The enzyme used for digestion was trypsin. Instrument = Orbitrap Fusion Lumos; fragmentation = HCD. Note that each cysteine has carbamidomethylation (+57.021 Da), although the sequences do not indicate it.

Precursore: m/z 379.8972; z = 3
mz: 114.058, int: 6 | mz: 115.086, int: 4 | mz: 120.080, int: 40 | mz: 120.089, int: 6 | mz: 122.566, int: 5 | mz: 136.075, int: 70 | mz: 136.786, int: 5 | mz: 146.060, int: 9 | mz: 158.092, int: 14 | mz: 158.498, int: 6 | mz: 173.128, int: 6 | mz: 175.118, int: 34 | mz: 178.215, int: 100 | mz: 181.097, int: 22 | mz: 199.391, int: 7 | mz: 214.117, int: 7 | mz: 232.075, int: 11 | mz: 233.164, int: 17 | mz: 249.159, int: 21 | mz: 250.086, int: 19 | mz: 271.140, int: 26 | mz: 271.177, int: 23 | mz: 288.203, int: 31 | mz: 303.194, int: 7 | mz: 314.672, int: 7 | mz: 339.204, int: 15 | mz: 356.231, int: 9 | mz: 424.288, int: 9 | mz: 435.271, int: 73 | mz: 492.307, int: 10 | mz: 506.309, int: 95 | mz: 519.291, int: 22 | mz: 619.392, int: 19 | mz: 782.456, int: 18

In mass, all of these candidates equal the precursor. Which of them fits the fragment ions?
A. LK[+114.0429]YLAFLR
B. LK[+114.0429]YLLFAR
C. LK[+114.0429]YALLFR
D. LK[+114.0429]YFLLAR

A - LK[+114.0429]YLAFLR.

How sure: 99%
Peak annotations: y(1) (175.118) | y(2) (288.203) | y(3) (435.271) | y(4) (506.309) | y(5) (619.392) | y(6) (782.456) | b(2) (356.231) | b(3) (519.291) | y(1)-NH3 (158.092) | y(2)-NH3 (271.177) | b(2)-NH3 (339.204) | immonium F (120.080) | immonium Y (136.075)